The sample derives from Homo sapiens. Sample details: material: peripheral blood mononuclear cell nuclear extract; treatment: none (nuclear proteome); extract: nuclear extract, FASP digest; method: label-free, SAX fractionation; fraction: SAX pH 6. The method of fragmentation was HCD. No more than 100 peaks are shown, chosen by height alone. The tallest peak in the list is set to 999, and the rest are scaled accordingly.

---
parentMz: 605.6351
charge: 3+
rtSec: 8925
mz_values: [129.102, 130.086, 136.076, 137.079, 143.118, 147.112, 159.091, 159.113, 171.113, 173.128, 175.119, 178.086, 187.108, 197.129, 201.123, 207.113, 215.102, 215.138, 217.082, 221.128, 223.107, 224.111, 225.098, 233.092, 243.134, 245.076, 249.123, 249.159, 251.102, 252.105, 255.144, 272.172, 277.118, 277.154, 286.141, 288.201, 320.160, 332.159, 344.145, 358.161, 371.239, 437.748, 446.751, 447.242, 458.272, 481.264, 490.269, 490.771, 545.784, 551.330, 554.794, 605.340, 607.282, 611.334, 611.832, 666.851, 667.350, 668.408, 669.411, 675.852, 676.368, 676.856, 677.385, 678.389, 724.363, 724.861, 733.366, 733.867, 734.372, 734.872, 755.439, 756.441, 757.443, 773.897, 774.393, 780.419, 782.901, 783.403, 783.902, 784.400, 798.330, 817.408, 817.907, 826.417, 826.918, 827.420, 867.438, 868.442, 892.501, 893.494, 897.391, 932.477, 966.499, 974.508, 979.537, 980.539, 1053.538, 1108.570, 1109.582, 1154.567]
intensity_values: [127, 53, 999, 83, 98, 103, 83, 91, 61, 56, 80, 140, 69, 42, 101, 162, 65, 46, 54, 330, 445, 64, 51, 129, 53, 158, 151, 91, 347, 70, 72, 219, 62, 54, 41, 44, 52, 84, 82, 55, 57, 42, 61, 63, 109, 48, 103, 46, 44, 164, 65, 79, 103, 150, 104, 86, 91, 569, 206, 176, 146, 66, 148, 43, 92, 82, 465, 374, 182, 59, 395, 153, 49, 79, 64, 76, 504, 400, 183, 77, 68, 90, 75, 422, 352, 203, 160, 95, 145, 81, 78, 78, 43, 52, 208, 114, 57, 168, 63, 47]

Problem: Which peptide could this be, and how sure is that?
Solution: YSVDELESHSPLSVPR
Confidence: 99%

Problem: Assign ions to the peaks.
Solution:
y1 175.12
y2 272.17
y3 371.24
y4 458.27
y6 668.41
y7 755.44
y8 892.50
y8++ 446.75
y9 979.54
y9++ 490.27
y10 1108.57
y10++ 554.79
y11++ 611.33
y12++ 675.85
y13++ 733.37
y14++ 782.90
y15++ 826.42
b2 251.10
y2-NH3 255.14
y4-NH3++ 221.13
y8-H2O++ 437.75
y9-H2O++ 481.26
y10-H2O++ 545.78
y12-H2O++ 666.85
y13-H2O++ 724.36
y14-H2O++ 773.90
y15-H2O++ 817.41
b2-H2O 233.09
b3-H2O 332.16
a2 223.11
internal SV-CO 159.11
internal LS-CO 173.13
internal SV 187.11
internal VP 197.13
internal LS 201.12
internal VD 215.10
internal EL-CO 215.14
internal ES 217.08
internal SH 225.10
internal EL 243.13
internal DE 245.08
internal VDE 344.15
internal DEL 358.16
immonium Y 136.08
immonium Y M+1 137.08
a2 M+1 224.11
b2 M+1 252.11
y9++ M+1 490.77
y11++ M+1 611.83
y12-H2O++ M+1 667.35
y6 M+1 669.41
y13-H2O++ M+1 724.86
y13++ M+1 733.87
y13++ M+2 734.37
y13++ M+3 734.87
y7 M+1 756.44
y7 M+2 757.44
y14-H2O++ M+1 774.39
y14++ M+1 783.40
y14++ M+2 783.90
y14++ M+3 784.40
y15-H2O++ M+1 817.91
y15++ M+1 826.92
y15++ M+2 827.42
y9 M+1 980.54
y10 M+1 1109.58

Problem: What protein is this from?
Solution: Phosphatidylinositol-3-phosphatase SAC1 (SACM1L, Q9NTJ5), residues 502 to 517.

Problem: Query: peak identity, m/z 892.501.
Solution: The m/z 892.501 peak is y8, meaning the last 8 residues (HSPLSVPR), charge 1+.

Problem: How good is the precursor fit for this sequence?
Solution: The error is -0.6 ppm, given a calculated m/z of 605.6355.